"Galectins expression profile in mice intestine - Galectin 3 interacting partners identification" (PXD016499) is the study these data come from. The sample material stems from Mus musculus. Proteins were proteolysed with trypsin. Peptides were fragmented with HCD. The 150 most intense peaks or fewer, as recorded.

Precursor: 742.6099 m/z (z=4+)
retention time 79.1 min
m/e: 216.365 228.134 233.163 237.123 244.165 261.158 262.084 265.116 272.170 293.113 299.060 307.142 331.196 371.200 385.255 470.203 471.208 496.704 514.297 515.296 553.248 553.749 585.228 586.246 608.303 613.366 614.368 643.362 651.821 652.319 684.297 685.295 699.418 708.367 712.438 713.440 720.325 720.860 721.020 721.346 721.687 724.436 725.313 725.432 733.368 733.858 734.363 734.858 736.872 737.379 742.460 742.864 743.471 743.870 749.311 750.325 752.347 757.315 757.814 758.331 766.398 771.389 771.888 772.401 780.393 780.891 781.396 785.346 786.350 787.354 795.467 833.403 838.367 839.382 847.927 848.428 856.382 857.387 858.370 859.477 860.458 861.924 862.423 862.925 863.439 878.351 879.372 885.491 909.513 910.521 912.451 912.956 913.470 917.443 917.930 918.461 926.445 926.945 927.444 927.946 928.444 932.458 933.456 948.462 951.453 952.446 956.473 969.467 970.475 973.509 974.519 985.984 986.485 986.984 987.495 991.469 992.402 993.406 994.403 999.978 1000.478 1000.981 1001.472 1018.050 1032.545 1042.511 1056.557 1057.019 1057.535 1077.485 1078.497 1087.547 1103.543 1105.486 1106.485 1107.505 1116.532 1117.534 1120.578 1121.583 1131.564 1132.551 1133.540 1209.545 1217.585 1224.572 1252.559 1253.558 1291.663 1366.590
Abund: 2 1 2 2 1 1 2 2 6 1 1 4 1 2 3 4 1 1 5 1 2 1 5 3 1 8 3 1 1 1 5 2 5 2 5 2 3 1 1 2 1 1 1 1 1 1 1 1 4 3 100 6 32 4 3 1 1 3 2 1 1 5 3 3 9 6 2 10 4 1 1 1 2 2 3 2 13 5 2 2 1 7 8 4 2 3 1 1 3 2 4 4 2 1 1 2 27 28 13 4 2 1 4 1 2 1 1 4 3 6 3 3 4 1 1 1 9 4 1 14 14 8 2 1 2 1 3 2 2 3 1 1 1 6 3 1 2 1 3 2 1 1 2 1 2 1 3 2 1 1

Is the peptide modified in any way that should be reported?
Yes. Modification(s): carbamidomethylation on C24.

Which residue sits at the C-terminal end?
Residue: lysine (K).

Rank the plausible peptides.
RVDAYDRPELSLGSYEFLATVDYC[Carbamidomethyl]K
Match probability: 99%

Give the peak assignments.
233.163 [FL-CO internal] | 261.158 [FL internal] | 265.116 [YE-CO internal] | 293.113 [YE internal] | 307.142 [y2] | 371.200 [b3] | 470.203 [y3] | 471.208 [y3 iso1] | 585.228 [y4] | 608.303 [b10^2] | 651.821 [b11^2] | 652.319 [b11^2 iso1] | 684.297 [y5] | 685.295 [y5 iso1] | 708.367 [b12^2] | 720.325 [b6] | 736.872 [b13^2] | 737.379 [b13^2 iso1] | 771.389 [b14-H2O^2] | 771.888 [b14-H2O^2 iso1] | 780.393 [b14^2] | 780.891 [b14^2 iso1] | 781.396 [b14^2 iso2] | 785.346 [y6] | 786.350 [y6 iso1] | 787.354 [y6 iso2] | 833.403 [y14^2] | 838.367 [y7-H2O] | 856.382 [y7] | 857.387 [y7 iso1] | 861.924 [b15^2] | 862.423 [b15^2 iso1] | 862.925 [b15^2 iso2] | 917.443 [b16-H2O^2] | 917.930 [b16-NH3^2] | 926.445 [b16^2] | 926.945 [b16^2 iso1] | 927.444 [b16^2 iso2] | 927.946 [b16^2 iso3] | 933.456 [y16^2] | 951.453 [y8-H2O] | 969.467 [y8] | 970.475 [y8 iso1] | 991.469 [b17-NH3^2] | 999.978 [b17^2] | 1000.478 [b17^2 iso1] | 1000.981 [b17^2 iso2] | 1116.532 [y9] | 1117.534 [y9 iso1] | 1133.540 [b20-H2O^2]
Probably co-isolated: ARNDEYENLFNM[Oxidation]VVEIPR/3 at m/z 742.36, with 272.170 [y2] | 385.255 [y3] | 514.297 [y4] | 613.366 [y5] | 973.509 [y8] | 992.402 [b8] | 1105.486 [b9] | 1120.578 [y9] | 1252.559 [b10] | 1366.590 [b11]